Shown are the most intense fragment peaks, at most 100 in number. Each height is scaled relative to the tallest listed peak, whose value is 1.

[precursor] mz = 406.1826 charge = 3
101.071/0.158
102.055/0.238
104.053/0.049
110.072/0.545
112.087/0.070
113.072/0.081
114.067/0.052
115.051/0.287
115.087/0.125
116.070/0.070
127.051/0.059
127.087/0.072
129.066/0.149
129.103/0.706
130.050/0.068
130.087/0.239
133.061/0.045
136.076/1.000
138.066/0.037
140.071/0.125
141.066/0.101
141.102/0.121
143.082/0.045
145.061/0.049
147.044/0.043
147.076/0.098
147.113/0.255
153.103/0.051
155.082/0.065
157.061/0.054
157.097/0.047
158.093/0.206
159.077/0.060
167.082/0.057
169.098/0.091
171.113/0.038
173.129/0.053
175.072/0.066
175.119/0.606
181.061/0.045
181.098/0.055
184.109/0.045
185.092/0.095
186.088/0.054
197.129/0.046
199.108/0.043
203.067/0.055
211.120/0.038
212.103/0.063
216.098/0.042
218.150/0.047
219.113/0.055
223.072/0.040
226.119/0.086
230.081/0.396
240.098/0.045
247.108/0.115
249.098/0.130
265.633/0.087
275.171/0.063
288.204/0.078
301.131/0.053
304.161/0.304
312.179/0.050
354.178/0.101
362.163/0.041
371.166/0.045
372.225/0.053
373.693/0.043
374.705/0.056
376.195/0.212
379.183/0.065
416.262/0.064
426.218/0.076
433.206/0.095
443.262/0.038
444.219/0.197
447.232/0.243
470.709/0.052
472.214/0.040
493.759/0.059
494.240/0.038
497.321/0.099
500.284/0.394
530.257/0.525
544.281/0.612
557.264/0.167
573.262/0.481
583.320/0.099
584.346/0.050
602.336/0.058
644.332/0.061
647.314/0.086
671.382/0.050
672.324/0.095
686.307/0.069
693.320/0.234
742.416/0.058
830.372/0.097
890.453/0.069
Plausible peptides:
* GGGSQHYPEER (confidence 99%)
Modifications: none | Formula: C50H73N17O19 | Theoretical neutral mass: 1215.5269 Da | Intensity explained: 34% | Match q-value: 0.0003 | Source protein: SAFB-like transcription modulator (SLTM, Q9NWH9) | Measured neutral mass: 1215.526 Da | Order taken from the database: G3-Q5
Assignments:
ion	m/z
y1	175.119
y2	304.161
y3	433.206
y4	530.257
y4(2+)	265.633
y5	693.320
y6	830.372
b2	115.051
y1-NH3	158.093
Q immonium	101.071
E immonium	102.055
H immonium	110.072
R-NH3 immonium	112.087
Y immonium	136.076

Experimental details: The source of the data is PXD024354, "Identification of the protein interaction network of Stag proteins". The sample was prepared from Homo sapiens. Sample conditions: strain: HCT116 RAD21-mAID-mClover OsTIR1; material: chromatin-bound protein immunoprecipitate. Peptides were produced with trypsin as the protease. The measurements were made on Q Exactive. Fragment peaks have been charge-reduced to 1+ wherever their charge could be determined.